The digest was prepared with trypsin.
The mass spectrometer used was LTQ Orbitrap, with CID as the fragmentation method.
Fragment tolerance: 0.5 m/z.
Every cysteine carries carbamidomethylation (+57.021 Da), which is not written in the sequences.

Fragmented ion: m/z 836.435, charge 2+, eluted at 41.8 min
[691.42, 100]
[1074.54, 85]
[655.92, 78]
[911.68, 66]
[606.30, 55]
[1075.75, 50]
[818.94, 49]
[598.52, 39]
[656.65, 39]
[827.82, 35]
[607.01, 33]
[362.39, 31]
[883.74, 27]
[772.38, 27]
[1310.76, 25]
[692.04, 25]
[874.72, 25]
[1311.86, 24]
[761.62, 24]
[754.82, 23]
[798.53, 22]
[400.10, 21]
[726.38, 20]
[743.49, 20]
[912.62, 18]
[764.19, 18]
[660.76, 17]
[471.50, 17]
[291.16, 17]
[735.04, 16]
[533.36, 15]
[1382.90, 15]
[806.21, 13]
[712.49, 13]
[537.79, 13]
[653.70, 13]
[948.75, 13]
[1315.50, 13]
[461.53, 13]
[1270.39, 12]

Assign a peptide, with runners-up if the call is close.
RAENQAGAIYHVASGK (0.99)

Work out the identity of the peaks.
691.42 → b13^2
1074.54 → b10
655.92 → b12^2
911.68 → b9
598.52 → y6
827.82 → p-18^2
362.39 → y4
883.74 → a9
1310.76 → b12
874.72 → y8
1311.86 → b12 isotope
761.62 → y7
798.53 → b8
400.10 → b8^2
743.49 → y7-18
912.62 → b9 isotope
471.50 → b4
291.16 → y3
735.04 → b14^2
461.53 → y5

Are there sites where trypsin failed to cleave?
Missed cleavages: 1; C-terminal to R1.

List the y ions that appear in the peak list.
y3, y4, y5, y6, y7 and y8.